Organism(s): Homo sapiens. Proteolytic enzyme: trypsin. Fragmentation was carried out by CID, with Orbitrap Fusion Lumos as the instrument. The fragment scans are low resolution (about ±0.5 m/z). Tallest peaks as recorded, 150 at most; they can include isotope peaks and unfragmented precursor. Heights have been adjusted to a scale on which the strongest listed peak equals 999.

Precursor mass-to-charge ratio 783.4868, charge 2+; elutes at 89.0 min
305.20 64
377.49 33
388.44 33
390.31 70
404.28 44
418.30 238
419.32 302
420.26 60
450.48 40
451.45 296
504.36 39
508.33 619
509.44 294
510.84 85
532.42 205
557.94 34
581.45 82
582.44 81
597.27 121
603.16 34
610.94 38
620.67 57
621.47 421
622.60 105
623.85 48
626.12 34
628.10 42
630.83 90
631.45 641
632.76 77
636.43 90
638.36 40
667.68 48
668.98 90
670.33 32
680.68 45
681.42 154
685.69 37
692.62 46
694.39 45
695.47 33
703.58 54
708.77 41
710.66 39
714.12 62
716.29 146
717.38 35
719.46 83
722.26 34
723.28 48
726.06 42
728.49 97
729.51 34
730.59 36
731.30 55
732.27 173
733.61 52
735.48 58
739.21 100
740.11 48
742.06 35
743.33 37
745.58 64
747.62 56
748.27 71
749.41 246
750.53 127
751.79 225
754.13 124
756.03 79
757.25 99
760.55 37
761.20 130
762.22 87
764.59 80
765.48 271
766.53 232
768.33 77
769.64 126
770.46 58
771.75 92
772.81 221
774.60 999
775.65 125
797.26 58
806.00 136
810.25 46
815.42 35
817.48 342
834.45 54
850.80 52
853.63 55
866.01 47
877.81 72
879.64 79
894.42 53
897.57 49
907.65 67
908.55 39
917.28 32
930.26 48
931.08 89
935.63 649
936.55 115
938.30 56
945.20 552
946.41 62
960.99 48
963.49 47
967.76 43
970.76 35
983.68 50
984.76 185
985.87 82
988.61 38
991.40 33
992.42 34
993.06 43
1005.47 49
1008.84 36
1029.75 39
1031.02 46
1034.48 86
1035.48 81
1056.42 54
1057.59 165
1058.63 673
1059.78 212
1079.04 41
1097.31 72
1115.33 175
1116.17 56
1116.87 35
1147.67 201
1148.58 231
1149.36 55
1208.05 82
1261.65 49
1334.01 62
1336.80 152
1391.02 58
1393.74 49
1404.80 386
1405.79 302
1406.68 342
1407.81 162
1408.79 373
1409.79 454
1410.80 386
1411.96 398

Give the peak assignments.
451.45 y1 +K(+304.21), 508.33 y2 +G, 621.47 y3 +L, 749.41 y4 +Q, 935.63 y5 +W, 1147.67 y7 +LV, 419.32 b1 +(+304.21)-N, 532.42 b2 +L, 631.45 b3 +V, 817.48 b4 +W, 1058.63 b6 +QL, 504.36 a2, 774.60 p-H2O++, 420.26 b1 isotope, 622.60 y3 isotope, 750.53 y4 isotope, 936.55 y5 isotope, 1059.78 b6 isotope

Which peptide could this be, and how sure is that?
(+304.21)-NLVWQLGK(+304.21)
Chance of being right: 99%

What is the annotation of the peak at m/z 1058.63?
m/z 1058.63 is due to b6, that is, the first 6 residues (NLVWQL), charge 1+.